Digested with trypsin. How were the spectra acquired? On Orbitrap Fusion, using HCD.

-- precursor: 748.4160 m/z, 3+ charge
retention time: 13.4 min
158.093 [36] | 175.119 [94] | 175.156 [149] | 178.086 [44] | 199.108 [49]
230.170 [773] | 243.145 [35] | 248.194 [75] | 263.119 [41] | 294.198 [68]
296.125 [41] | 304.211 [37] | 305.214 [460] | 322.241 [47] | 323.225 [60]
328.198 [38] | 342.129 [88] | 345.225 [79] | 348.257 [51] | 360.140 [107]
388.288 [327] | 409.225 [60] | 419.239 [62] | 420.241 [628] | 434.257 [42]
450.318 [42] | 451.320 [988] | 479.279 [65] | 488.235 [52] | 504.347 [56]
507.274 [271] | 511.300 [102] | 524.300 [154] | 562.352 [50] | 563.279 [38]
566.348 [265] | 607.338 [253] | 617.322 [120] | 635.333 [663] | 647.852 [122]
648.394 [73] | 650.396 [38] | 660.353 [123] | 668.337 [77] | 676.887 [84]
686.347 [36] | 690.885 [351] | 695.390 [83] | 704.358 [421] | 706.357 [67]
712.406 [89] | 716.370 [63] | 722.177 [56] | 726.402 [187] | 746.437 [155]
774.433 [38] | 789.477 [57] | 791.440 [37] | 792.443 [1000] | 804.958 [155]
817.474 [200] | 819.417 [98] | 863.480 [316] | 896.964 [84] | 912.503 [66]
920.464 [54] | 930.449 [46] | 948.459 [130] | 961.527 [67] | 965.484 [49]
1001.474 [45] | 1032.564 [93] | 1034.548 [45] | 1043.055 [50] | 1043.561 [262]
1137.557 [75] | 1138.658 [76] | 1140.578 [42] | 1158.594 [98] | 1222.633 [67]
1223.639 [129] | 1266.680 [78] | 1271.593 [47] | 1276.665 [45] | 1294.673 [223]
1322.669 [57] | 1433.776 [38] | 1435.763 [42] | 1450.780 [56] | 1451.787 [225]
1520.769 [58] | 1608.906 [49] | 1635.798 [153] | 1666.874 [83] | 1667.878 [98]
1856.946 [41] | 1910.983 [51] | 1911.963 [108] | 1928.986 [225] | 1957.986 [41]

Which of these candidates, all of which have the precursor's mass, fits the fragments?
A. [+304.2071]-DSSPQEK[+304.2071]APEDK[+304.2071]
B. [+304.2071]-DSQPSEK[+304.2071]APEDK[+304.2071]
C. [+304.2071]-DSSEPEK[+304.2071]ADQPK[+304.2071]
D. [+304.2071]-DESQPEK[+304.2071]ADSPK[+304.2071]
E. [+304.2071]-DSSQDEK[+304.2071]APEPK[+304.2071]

Final answer: B, [+304.2071]-DSQPSEK[+304.2071]APEDK[+304.2071].

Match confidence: high, 99%
Ions assigned: 451.320: y1, 566.348: y2, 695.390: y3, 792.443: y4, 863.480: y5, 648.394: y6 2+, 1608.906: y9, 804.958: y9 2+, 912.503: y11 2+, 420.241: b1, 507.274: b2, 635.333: b3, 819.417: b5, 948.459: b6, 690.885: b7 2+, 1451.787: b8, 726.402: b8 2+, 896.964: b11 2+, 774.433: y4-H2O, 617.322: b3-H2O, 930.449: b6-H2O, 1433.776: b8-H2O, 479.279: a2, 607.338: a3, 920.464: a6, 342.129: int(PED), 504.347: int(K[+304.2071]A), 562.352: int(EK[+304.2071]), 746.437: int(PSEK[+304.2071]), 817.474: int(PSEK[+304.2071]A), 305.214: whole tag